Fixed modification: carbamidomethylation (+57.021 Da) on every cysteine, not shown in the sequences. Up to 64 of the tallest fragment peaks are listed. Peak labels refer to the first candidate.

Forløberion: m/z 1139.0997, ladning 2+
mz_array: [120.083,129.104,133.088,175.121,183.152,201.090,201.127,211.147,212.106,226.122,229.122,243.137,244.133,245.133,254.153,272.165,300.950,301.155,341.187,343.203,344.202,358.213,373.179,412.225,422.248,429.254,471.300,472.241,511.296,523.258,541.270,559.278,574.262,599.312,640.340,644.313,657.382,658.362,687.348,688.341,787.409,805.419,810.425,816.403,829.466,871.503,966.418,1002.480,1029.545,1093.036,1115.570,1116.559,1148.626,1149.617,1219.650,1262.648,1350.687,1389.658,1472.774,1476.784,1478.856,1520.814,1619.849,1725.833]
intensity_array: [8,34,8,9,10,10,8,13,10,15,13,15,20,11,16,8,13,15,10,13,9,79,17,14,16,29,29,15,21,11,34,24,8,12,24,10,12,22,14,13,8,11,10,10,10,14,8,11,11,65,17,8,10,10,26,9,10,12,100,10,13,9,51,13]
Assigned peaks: none made
Assignment: unknown

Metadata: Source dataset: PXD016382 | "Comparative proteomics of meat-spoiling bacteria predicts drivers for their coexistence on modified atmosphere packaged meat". The protein sample was treated with trypsin for digestion. Fragmentation by HCD; spectra measured on Q Exactive HF-X.